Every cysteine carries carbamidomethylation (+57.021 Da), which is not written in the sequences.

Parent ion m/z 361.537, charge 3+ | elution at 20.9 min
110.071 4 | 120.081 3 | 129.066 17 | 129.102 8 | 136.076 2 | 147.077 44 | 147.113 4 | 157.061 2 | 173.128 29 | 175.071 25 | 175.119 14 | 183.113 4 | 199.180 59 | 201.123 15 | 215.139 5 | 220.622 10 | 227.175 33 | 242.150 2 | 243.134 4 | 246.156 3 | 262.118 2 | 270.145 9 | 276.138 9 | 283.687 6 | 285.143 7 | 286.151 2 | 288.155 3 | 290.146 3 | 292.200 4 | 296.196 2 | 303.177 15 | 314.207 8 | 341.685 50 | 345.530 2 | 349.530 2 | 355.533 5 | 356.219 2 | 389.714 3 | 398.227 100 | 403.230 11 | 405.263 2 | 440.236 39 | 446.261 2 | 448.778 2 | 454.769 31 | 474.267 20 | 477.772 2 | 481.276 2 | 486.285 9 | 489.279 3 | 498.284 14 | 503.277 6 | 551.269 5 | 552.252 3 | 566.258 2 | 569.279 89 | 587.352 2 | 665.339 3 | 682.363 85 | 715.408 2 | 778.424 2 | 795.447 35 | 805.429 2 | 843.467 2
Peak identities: 175.119 [y1 +R], 303.177 [y2 +Q], 440.236 [y3 +H], 220.622 [y3(2+)], 569.279 [y4 +E], 285.143 [y4(2+)], 682.363 [y5 +I], 341.685 [y5(2+)], 795.447 [y6 +L], 398.227 [y6(2+)], 454.769 [y7(2+) +I], 498.284 [y8(2+) +S], 175.071 [b2 +SS], 288.155 [b3 +I], 286.151 [y2-NH3], 551.269 [y4-H2O], 552.252 [y4-NH3], 276.138 [y4-H2O(2+)], 665.339 [y5-NH3], 778.424 [y6-NH3], 389.714 [y6-NH3(2+)], 489.279 [y8-H2O(2+)], 157.061 [b2-H2O], 270.145 [b3-H2O], 147.077 [a2], 355.533 [prec-H2O(3+)], 173.128 [int. SI-CO], 183.113 [int. SI-H2O], 199.180 [int. IL-CO], 201.123 [int. SI], 215.139 [int. IE-CO], 227.175 [int. IL], 243.134 [int. IE], 296.196 [int. SIL-H2O], 314.207 [int. SIL], 356.219 [int. LIE], 110.071 [immonium H]
Leading candidate: SSILIEHQR
Chance of being right: 99%
Formula: C46H79N15O15
Calculated monoisotopic mass: 1081.5880 Da
Cleavages seen: 8 of 8
Order not shown by the fragments: none
Probably mixed in: IKQQIALDR [z=3] - 290.146 [y2], 403.230 [y3], 474.267 [y4], 587.352 [y5], 715.408 [y6], 843.467 [y7]

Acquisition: The sample: run type: standard. Method used for fragmentation: HCD. Sample: chemically synthesised peptides.